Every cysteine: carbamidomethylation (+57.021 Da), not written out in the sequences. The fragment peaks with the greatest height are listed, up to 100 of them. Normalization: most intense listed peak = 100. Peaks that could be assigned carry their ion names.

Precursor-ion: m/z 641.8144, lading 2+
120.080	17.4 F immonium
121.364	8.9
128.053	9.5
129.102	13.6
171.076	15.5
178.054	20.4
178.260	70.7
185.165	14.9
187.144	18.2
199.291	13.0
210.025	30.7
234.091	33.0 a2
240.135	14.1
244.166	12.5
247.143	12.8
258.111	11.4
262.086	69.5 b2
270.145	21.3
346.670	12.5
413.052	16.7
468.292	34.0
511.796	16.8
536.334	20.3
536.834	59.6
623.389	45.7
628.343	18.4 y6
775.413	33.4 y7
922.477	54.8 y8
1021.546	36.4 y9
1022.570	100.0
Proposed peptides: {"TCVFFEAPGVR": "good, 90%"}
Mods: only the fixed ones; Calculated mass: 1281.6176 Da; Precursor error: -2.6 ppm; From protein: Anti-Muellerian hormone type-2 receptor (Amhr2, Q8K592); Residues: 23-33; Organism: Mus musculus; Residues the ladder does not order: T1-C2, E6-R11

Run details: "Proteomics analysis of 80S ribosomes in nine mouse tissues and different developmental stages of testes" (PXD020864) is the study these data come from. This one is from Mus musculus. Experimental condition: material: testis; time: adult; extract: 80S ribosome (monosome) proteins. The protein sample was treated with trypsin for digestion. The mass spectrometer used was Orbitrap Fusion Lumos, with HCD as the fragmentation method.